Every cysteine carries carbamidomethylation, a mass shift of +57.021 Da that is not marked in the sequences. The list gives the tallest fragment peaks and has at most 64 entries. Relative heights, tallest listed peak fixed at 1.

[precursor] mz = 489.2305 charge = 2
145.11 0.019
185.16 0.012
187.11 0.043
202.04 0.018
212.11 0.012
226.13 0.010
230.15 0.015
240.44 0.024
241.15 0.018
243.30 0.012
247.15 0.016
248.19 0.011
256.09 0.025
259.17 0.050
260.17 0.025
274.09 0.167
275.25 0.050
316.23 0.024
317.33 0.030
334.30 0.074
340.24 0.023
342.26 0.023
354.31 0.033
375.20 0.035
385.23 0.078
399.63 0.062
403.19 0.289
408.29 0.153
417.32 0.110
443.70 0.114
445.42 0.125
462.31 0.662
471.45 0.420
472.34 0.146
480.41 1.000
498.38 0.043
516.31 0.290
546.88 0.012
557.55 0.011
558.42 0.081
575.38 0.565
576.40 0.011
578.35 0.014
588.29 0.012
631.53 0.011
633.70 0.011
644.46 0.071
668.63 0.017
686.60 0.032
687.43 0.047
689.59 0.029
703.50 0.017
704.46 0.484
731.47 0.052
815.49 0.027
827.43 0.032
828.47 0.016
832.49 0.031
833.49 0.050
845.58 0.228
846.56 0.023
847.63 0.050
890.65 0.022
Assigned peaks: 247.15 = y2 | 334.30 = y3 | 462.31 = y4 | 575.38 = y5 | 704.46 = y6 | 833.49 = y7 | 417.32 = y7^2 | 890.65 = y8 | 274.09 = b3 | 403.19 = b4 | 516.31 = b5 | 644.46 = b6 | 731.47 = b7 | 845.58 = b8 | 316.23 = y3-H2O | 558.42 = y5-NH3 | 687.43 = y6-NH3 | 815.49 = y7-H2O | 408.29 = y7-H2O^2 | 256.09 = b3-H2O | 385.23 = b4-H2O | 498.38 = b5-H2O | 827.43 = b8-H2O | 375.20 = a4 | 480.41 = prec-H2O^2 | 576.40 = y5 isotope | 846.56 = b8 isotope
ID: SGEEIKSNN - very high, 99%
Chemical formula: C38H64N12O18; Mass error: +0.3 ppm; Bonds covered: 8 of 8; From protein: Large ribosomal subunit protein uL24 (rplX, A6QJ81); Position in protein: 97-105; Measured neutral mass: 976.446 Da; Order not fixed by the main ion series: none

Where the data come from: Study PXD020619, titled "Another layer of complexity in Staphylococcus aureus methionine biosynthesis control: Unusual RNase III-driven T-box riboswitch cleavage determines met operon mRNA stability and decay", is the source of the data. Organism of origin: Staphylococcus aureus subsp. aureus str. Newman. Recorded for this sample: strain: Newman; material: cells; medium: chemically defined medium without methionine; treatment: methionine addition after methionine deprivation; dose: 10 mM methionine. The proteins underwent trypsin digestion. Low-resolution MS/MS; allow 0.5 m/z on fragment masses.